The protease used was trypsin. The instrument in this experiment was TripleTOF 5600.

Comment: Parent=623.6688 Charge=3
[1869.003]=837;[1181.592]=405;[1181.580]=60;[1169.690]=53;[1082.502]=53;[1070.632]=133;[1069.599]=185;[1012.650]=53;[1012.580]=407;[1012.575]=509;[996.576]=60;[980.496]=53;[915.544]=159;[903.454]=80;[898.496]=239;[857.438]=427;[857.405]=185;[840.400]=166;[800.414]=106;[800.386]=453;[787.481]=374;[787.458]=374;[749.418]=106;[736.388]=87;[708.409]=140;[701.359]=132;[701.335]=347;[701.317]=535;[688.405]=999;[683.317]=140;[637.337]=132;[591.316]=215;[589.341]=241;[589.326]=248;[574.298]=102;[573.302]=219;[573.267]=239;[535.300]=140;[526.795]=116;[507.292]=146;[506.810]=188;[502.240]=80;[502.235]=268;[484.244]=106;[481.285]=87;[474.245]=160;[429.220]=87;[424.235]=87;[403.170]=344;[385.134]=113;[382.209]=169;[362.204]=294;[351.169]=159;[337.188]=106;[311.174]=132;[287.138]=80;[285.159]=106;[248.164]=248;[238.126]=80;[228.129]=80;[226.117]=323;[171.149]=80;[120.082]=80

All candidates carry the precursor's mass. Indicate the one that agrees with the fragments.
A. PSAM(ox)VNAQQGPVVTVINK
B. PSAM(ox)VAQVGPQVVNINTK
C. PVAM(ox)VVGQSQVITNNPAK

The answer is B, PSAM(ox)VAQVGPQVVNINTK. Ion matches (b and y): 2 for A, 16 for B and 0 for C.

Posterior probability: 0.99
Peak annotations: 248.164 -> y2 +TK | 362.204 -> y3 +N | 589.326 -> y5 +NI | 688.405 -> y6 +V | 787.458 -> y7 +V | 915.544 -> y8 +Q | 1012.580 -> y9 +P | 1069.599 -> y10 +G | 535.300 -> y10++ | 591.316 -> y17+++ | 403.170 -> b4 | 502.235 -> b5 +V | 573.267 -> b6 +A | 701.335 -> b7 +Q | 800.386 -> b8 +V | 857.405 -> b9 +G | 1181.592 -> b12 +PQV | 898.496 -> y8-NH3 | 526.795 -> y10-NH3++ | 683.317 -> b7-H2O | 840.400 -> b9-NH3 | 1869.003 -> parent | 226.117 -> PQ internal | 382.209 -> QVGP internal